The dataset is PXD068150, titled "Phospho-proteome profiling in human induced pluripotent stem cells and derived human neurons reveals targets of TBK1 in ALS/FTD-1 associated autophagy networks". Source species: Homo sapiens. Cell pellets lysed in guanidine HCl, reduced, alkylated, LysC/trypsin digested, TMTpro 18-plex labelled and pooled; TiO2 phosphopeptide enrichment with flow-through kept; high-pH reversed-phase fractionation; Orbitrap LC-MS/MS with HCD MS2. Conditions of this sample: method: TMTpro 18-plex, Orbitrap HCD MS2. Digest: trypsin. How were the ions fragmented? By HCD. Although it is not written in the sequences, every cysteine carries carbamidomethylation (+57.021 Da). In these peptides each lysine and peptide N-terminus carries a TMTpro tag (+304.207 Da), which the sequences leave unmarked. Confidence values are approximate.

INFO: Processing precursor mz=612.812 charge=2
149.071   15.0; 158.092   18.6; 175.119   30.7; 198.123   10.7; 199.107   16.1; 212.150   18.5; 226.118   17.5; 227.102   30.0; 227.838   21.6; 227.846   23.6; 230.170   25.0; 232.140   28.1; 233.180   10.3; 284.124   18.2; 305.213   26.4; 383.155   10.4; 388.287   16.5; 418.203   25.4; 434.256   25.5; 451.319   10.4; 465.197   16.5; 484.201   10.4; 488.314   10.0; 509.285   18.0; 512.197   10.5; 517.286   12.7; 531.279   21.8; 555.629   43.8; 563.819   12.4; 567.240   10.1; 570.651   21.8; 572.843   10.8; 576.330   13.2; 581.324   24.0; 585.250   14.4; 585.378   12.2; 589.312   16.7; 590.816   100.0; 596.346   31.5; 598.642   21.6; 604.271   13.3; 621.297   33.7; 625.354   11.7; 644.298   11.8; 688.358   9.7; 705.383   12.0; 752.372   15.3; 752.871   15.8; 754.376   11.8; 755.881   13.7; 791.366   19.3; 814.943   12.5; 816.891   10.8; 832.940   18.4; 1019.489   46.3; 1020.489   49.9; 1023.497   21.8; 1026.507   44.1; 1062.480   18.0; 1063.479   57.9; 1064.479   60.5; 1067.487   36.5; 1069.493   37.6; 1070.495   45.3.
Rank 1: EFPEGEGR
P(correct): 0.90
Formula: C47[13C]7H82N12[15N]2O18
Backbone bonds with an ion: 5 of 7
Protein match: Interferon-induced, double-stranded RNA-activated protein kinase (EIF2AK2, P19525)
Position in protein: 51-58
Taxon: Homo sapiens
Observed mass: 1223.609 Da
Order not shown by the fragments: P3-E4, G5-E6
Identified fragments: 175.119 is y1, 232.140 is y2, 305.213 is cleaved tag, 434.256 is b1, 418.203 is y4, 581.324 is b2, 791.366 is y7, 158.092 is y1-NH3, 644.298 is y6